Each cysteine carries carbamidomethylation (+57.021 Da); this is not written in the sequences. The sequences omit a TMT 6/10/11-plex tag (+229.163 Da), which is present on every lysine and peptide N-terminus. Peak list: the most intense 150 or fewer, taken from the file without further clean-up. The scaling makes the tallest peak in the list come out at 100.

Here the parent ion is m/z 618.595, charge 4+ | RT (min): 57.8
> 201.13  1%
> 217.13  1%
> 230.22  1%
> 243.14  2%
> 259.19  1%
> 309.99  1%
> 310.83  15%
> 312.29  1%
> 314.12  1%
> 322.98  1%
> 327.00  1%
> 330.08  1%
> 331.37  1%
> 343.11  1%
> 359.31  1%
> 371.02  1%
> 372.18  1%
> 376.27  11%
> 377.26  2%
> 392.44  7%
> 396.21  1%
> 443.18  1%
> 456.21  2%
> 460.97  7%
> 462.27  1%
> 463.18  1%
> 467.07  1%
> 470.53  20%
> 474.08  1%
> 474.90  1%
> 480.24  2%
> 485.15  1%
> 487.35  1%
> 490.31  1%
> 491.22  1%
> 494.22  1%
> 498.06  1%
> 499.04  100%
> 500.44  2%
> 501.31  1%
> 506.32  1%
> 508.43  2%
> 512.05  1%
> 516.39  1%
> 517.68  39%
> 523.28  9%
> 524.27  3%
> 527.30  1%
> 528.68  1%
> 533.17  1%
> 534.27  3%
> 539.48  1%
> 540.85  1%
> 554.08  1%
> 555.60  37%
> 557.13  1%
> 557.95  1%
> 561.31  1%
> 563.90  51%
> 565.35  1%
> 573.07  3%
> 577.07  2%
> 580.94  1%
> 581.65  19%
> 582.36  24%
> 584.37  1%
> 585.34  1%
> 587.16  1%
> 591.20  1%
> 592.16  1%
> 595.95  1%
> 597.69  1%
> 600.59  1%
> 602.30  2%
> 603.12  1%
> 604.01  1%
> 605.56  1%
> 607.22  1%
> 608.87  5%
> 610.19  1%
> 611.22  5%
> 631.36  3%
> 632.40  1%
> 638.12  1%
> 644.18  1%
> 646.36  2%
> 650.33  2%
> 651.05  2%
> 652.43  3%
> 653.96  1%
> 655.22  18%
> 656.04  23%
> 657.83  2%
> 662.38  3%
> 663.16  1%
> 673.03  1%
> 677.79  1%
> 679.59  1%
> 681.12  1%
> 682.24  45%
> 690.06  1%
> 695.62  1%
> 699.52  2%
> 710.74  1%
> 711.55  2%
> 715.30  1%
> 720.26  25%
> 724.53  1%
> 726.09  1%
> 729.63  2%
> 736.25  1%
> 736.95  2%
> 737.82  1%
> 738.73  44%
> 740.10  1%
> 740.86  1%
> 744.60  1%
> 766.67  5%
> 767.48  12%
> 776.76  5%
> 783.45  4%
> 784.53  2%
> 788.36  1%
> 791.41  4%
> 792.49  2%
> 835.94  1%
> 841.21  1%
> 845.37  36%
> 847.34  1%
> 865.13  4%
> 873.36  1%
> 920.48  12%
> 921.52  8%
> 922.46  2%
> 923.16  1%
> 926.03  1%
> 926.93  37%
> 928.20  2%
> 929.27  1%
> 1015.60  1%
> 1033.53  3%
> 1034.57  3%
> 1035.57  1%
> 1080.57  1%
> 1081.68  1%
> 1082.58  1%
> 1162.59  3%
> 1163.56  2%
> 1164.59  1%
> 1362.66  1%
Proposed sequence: IFTAEELEAEIGRYPFK
ID confidence: secure
Cleavages seen: 12 of 16
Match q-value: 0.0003
Protein: Heat shock 70 kDa protein 13 (HSPA13, P48723)
Organism: Homo sapiens
Order not fixed by the main ion series: I1-A4, A9-E10
What each peak is: y1+ at 376.27, y2+ at 523.28, y3++ at 310.83, y4+ at 783.45, y4++ at 392.44, y5++ at 470.53, y6++ at 499.04, y7++ at 555.60, y9++ at 655.22, y10++ at 720.26, y11++ at 776.76, b4+ at 662.38, b5+ at 791.41, b6+ at 920.48, b7+ at 1033.53, b8+ at 1162.59, b8++ at 581.65, b10++ at 682.24, b11++ at 738.73, b13++ at 845.37, b14++ at 926.93, y1+ isotope at 377.26, y2+ isotope at 524.27, y4+ isotope at 784.53, b5+ isotope at 792.49, b6+ isotope at 921.52, b7+ isotope at 1034.57, b8+ isotope at 1163.56

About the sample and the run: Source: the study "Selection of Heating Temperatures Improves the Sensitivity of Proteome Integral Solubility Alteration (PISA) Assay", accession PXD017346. Sample species: Homo sapiens. Sample conditions: material: cell line lysate. The proteins underwent trypsin digestion. The measurements used Orbitrap Fusion as the mass spectrometer and CID for fragmentation. Expect fragment mass errors of up to 0.5 m/z.